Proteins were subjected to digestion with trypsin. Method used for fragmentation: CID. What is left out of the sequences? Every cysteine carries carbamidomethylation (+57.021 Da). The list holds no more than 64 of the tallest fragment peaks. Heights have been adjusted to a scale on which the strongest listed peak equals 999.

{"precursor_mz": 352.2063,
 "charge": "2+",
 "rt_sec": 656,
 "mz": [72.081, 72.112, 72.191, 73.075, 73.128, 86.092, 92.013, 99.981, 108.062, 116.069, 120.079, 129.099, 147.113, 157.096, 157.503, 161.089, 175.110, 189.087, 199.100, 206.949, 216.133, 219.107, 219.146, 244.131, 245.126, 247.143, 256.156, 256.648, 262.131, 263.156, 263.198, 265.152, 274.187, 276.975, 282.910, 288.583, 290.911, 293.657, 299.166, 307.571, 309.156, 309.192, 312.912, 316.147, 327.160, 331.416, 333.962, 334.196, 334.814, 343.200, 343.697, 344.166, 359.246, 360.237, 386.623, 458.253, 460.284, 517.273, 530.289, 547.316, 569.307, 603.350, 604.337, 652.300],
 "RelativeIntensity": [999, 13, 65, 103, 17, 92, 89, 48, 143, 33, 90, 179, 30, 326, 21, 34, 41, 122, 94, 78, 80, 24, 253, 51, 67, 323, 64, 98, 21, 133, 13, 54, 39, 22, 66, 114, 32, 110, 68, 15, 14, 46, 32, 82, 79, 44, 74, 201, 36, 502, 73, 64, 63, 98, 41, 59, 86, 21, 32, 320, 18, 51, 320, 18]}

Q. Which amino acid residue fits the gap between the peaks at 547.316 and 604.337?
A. The interval measures 57.021 and matches glycine (G), residue mass 57.021.

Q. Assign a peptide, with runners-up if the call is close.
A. VGSTIAR
ID confidence: 98%

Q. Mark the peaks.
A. 460.284 is y4 | 547.316 is y5 | 604.337 is y6 | 157.096 is b2 | 244.131 is b3 | 458.253 is b5 | 530.289 is y5-NH3 | 265.152 is y5-H2O^2+ | 327.160 is b4-H2O | 129.099 is a2 | 216.133 is a3 | 343.200 is prec-H2O^2+ | 343.697 is prec-NH3^2+ | 161.089 is internal ST-CO | 189.087 is internal ST | 72.081 is Imm-V

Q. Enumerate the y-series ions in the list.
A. y4, y5 and y6.

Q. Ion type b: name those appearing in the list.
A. b2, b3 and b5.

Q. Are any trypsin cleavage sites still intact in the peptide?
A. No missed sites.